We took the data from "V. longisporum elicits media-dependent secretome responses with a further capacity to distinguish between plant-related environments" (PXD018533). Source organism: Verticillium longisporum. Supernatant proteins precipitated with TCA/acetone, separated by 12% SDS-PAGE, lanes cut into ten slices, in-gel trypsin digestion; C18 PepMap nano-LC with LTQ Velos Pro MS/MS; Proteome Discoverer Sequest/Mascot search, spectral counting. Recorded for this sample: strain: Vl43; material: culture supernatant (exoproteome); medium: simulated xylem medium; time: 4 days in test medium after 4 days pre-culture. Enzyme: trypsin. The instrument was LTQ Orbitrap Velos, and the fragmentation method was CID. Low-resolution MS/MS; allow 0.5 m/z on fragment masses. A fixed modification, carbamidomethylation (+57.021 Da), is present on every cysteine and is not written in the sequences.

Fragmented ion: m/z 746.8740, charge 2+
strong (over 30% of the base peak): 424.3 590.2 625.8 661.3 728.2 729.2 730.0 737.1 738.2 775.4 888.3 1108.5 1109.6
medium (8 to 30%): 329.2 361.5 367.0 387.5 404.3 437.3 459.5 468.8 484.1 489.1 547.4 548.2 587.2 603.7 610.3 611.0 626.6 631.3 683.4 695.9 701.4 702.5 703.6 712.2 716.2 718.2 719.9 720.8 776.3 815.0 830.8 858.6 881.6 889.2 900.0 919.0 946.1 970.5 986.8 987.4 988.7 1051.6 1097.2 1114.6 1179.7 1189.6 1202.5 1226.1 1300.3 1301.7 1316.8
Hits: {"ELAAGYLNNDASVR": "near certain, 99%"}
PTMs: none | Formula: C63H101N19O23 | Mass error: +1.1 ppm | Cleavages seen: 9 of 13
Marked peaks:
| m/z | ion |
|---|---|
| 361.5 | y3 |
| 547.4 | y5 |
| 661.3 | y6 |
| 775.4 | y7 |
| 888.3 | y8 |
| 1051.6 | y9 |
| 1108.5 | y10 |
| 1179.7 | y11 |
| 590.2 | y11²⁺ |
| 625.8 | y12²⁺ |
| 718.2 | b7 |
| 424.3 | b5-H2O |
| 587.2 | b6-H2O |
| 1114.6 | b11-H2O |
| 1202.5 | b12-NH3 |
| 1301.7 | b13-NH3 |
| 738.2 | prec-H2O²⁺ |
| 776.3 | y7+i |
| 889.2 | y8+i |
| 1109.6 | y10+i |